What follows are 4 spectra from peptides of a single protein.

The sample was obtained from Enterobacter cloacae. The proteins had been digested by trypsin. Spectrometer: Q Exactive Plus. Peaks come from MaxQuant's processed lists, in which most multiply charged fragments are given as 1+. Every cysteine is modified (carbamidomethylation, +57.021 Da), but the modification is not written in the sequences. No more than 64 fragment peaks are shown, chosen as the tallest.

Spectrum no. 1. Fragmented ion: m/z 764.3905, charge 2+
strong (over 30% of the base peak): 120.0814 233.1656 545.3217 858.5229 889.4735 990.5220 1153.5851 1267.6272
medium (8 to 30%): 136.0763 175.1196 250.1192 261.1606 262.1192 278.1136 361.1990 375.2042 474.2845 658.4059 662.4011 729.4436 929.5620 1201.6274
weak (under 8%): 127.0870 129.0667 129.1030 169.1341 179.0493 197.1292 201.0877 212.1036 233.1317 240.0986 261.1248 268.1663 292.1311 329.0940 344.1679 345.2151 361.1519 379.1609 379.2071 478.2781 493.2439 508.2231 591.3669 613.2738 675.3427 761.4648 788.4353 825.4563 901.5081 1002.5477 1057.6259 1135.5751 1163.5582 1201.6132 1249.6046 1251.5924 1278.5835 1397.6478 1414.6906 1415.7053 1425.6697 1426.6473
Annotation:
y1 +R	175.1196
y2 +W	361.1990
y3 +L	474.2845
y4 +A	545.3217
y5 +I	658.4059
y6 +A	729.4436
y7 +C	889.4735
y8 +T	990.5220
y9 +Y	1153.5851
y10 +N	1267.6272
y11 +F	1414.6906
b2 +IF	261.1606
b3 +N	375.2042
y9-H2O	1135.5751
a2	233.1656
int NY-CO	250.1192
int FN	262.1192
int NY	278.1136
int NYT-H2O	361.1519
int NYT	379.1609
immonium F	120.0814
immonium Y	136.0763
y11 M+1	1415.7053
Plausible peptides:
  IFNYTCAIALWR	confident

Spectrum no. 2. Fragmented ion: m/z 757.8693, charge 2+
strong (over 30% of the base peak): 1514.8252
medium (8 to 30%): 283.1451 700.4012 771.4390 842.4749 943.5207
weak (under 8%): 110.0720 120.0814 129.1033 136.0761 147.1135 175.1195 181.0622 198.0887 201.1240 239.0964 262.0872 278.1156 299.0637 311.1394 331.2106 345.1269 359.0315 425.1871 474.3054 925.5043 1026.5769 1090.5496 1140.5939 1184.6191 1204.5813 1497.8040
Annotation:
y1 +R	175.1195
y4 +SLV	474.3054
y6 +PE	700.4012
y7 +A	771.4390
y8 +A	842.4749
y9 +T	943.5207
y10 +M[Oxidation]	1090.5496
b2 +FY	311.1394
b3 +N	425.1871
y9-H2O	925.5043
a2	283.1451
int SL	201.1240
int NM[Oxidation]	262.0872
int YN	278.1156
immonium F	120.0814
immonium Y	136.0761
Plausible peptides:
  FYNM[Oxidation]TAAPESLVR	confident

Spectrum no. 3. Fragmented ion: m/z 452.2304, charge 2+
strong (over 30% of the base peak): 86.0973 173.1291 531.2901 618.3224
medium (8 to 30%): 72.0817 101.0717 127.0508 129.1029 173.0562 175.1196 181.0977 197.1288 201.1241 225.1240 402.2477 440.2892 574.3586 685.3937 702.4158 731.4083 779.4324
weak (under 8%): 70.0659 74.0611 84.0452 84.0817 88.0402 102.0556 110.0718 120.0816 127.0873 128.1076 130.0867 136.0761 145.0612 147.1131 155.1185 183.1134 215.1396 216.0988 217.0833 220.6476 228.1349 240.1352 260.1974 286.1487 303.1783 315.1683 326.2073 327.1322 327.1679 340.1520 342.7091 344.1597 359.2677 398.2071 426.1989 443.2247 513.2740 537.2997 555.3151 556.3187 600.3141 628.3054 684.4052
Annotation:
y1 +R	175.1196
y2 +Q	303.1783
y3 +V	402.2477
y4 +E	531.2901
y5 +S	618.3224
y6 +L	731.4083
b2 +GD	173.0562
y2-NH3	286.1487
y4-H2O	513.2740
y5-H2O	600.3141
a2	145.0612
precursor-H2O²⁺	443.2247
int LS-CO	173.1291
int LS-H2O	183.1134
int LS	201.1241
int SE	217.0833
int VQ	228.1349
immonium V	72.0817
immonium E-H2O	84.0452
immonium L/I	86.0973
immonium D	88.0402
immonium Q	101.0717
immonium E	102.0556
Plausible peptides:
  GDLSEVQR	confident

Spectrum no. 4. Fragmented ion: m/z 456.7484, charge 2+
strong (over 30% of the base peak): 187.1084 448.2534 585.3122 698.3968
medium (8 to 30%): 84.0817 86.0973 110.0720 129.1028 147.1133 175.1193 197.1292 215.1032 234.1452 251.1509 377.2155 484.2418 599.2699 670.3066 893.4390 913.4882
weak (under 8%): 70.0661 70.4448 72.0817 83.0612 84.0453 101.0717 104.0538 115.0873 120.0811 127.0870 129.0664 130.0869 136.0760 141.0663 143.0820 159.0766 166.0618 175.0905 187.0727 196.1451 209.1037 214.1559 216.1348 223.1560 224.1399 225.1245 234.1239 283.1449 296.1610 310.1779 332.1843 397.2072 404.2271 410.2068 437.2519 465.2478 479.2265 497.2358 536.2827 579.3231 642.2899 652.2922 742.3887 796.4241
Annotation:
y1 +R	175.1193
y3 +TT	377.2155
y4 +A	448.2534
y5 +H	585.3122
y6 +L	698.3968
b2 +DV	215.1032
b4 +LH	465.2478
b5 +A	536.2827
b3-H2O	310.1779
a2	187.1084
a4	437.2519
int HA	209.1037
int LH-CO	223.1560
int LH	251.1509
immonium V	72.0817
immonium L/I	86.0973
immonium H	110.0720
Plausible peptides:
  DVLHATTR	confident

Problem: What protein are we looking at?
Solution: SEC-C domain-containing protein (HWQ14_16325, A0A7H8UI14).

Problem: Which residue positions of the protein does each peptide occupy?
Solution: DVLHATTR (347-354), GDLSEVQR (676-683), IFNYTCAIALWR (700-711), FYNMTAAPESLVR (793-805).

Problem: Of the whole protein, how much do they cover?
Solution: 41 out of 932 residues (4%).